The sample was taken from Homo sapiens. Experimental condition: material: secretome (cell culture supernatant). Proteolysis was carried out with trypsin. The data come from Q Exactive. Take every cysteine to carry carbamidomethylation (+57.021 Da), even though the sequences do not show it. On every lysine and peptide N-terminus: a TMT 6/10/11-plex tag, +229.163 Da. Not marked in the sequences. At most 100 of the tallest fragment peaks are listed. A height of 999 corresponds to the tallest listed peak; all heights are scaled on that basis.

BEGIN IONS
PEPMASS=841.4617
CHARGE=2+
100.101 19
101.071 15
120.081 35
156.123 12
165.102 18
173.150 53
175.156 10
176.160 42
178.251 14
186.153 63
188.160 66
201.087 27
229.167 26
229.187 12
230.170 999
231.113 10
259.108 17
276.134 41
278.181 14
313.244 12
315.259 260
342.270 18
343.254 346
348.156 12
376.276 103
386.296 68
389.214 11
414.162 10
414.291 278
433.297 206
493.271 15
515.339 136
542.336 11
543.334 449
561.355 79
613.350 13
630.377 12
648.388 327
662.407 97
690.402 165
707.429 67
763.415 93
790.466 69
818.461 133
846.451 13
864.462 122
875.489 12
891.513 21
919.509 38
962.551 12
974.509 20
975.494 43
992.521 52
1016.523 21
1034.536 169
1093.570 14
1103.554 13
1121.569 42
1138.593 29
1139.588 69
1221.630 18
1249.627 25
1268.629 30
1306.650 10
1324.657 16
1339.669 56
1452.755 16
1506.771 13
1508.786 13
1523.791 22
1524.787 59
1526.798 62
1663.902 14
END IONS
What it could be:
1. LAEFQTDSQGK (confidence 0.99)
Mods: only the fixed ones | Elemental formula: C68[13C]8H122N16[15N]2O24 | Theoretical neutral mass: 1680.9088 Da | Mass error: +0.0 ppm | Bond coverage: 10 of 10 | Protein: Dipeptidyl peptidase 9 (DPP9, Q86TI2)
Annotated peaks: 230.170 intact tag; 543.334 b3; 343.254 b1; 648.388 y4; 414.291 b2; 315.259 a1; 433.297 y2; 1034.536 b7; 690.402 b4; 515.339 a3; 818.461 b5; 864.462 y6; 376.276 y1; 662.407 a4; 763.415 y5; 561.355 y3; 790.466 a5; 1139.588 y8; 386.296 a2; 1339.669 y10; 992.521 y7; 975.494 y7-NH3; 1121.569 b8; 276.134 FQ internal; 919.509 b6; 120.081 imm. F; 1268.629 y9; 201.087 AE internal; 1249.627 b9; 891.513 a6; 1016.523 b7-H2O; 974.509 y7-H2O; 1221.630 a9; 101.071 imm. Q; 1093.570 a8; 1103.554 b8-H2O; 846.451 y6-H2O; 630.377 y4-H2O; 348.156 AEF internal; 1306.650 b10